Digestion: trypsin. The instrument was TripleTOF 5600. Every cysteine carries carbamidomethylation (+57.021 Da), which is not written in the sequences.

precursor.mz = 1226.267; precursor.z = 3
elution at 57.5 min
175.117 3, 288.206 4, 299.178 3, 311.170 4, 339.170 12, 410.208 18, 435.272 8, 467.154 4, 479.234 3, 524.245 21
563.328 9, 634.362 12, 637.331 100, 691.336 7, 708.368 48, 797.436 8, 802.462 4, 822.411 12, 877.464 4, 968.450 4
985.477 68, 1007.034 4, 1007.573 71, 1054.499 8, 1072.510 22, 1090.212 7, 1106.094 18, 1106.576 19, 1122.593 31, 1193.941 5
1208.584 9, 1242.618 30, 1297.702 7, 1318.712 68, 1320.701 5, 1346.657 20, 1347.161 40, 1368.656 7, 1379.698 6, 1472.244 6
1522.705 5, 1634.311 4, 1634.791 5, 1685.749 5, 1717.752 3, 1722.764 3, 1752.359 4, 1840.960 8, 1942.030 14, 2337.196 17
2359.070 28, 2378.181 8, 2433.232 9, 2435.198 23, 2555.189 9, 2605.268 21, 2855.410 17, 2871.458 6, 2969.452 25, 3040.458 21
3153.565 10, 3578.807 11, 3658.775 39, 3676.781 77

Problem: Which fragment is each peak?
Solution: 175.117 y(1) +R, 288.206 y(2) +L, 435.272 y(3) +F, 563.328 y(4) +Q, 634.362 y(5) +A, 797.436 y(6) +Y, 1007.573 y(8) +PL, 1122.593 y(9) +D, 1318.712 y(11) +PV, 877.464 y(15)²⁺, 1840.960 y(16) +S, 1942.030 y(17) +T, 1007.034 y(18)²⁺ +A, 1106.094 y(20)²⁺ +PT, 2378.181 y(21) +S(ph), 2435.198 y(22) +G, 2605.268 y(24) +GI, 1346.657 y(25)²⁺ +S, 2855.410 y(26) +Y, 2969.452 y(27) +N, 3040.458 y(28) +A, 3153.565 y(29) +L, 1634.311 y(30)²⁺ +N, 339.170 b(3) +(pyro)-QNL, 410.208 b(4) +A, 524.245 b(5) +N, 637.331 b(6) +L, 708.368 b(7) +A, 822.411 b(8) +N, 985.477 b(9) +Y, 1072.510 b(10) +S, 1242.618 b(12) +GI, 2359.070 b(23), 2555.189 b(25) +PV, 2337.196 y(22)-H3PO4, 2871.458 y(27)-H3PO4, 691.336 b(7)-NH3, 968.450 b(9)-NH3, 1054.499 b(10)-H2O, 1368.656 b(14)-H3PO4, 1717.752 b(17)-H2O, 311.170 a(3), 3676.781 parent, 1347.161 y(25)²⁺ M+1

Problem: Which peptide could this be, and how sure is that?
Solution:
1) (pyro)-QNLANLANYSGIGS(ph)PTATSGHQLPVDPLYAQFLR: 99%

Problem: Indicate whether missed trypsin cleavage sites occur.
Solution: There are none.

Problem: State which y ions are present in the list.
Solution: y1, y2, y3, y4, y5, y6, y8, y9, y11, y15, y16, y17, y18, y20, y21, y22, y24, y25, y26, y27, y28, y29 and y30.

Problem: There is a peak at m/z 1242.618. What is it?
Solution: The ion at m/z 1242.618 is b(12), corresponding to the first 12 residues (QNLANLANYSGI), charge 1+.

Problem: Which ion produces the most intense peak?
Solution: Ion b(6) is the peak at m/z 637.331: the first 6 residues (QNLANL), charge 1+.